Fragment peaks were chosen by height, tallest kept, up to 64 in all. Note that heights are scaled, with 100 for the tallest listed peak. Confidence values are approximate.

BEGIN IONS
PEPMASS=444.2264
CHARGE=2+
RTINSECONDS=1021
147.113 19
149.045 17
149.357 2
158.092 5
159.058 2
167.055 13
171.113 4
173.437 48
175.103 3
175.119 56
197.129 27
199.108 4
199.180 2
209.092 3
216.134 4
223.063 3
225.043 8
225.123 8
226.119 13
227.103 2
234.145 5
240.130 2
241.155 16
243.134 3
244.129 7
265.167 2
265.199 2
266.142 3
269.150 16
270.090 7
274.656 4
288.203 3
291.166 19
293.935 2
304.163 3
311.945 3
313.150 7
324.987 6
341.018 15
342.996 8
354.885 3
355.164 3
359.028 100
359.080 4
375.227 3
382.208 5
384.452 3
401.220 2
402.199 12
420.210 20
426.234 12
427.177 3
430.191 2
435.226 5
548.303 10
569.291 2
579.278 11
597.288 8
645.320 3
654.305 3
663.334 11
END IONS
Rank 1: (-17.03)-QLDKEGSK (99%)
Modified residues: cyclisation to pyroglutamate on the N-terminus
Chemical formula: C37H62N10O15
Error: -1.5 ppm
Share of listed intensity explained: 29%
Protein match: Oxidoreductase (CD630_16230, Q186H7)
Residues: 634-641
Residues the ladder does not order: Q1-L2
Ions assigned: a2 = 197.129, y4 = 420.210, y3 = 291.166, y1 = 147.113, y4-H2O = 402.199, y6 = 663.334, b5-H2O = 579.278, y5 = 548.303, b2 = 225.123, b5 = 597.288, y2 = 234.145, precursor-H2O²⁺ = 435.226, y5²⁺ = 274.656, y2-H2O = 216.134, b6 = 654.305, y5-NH3²⁺ = 266.142, y6-H2O = 645.320, a5 = 569.291, internal-DKEG = 430.191

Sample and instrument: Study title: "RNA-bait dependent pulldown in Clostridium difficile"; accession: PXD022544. The sample analysed here came from Clostridioides difficile 630. RNA-binding proteins of Clostridium difficile strain 630 were captured from cell lysate with biotinylated bait RNAs on streptavidin beads and identified by mass spectrometry. The sample: strain: 630; material: cell lysate; extract: RNA-bait pull-down eluate (streptavidin beads). Proteolytic enzyme: trypsin. The mass spectrometer used was Orbitrap Fusion, with HCD as the fragmentation method.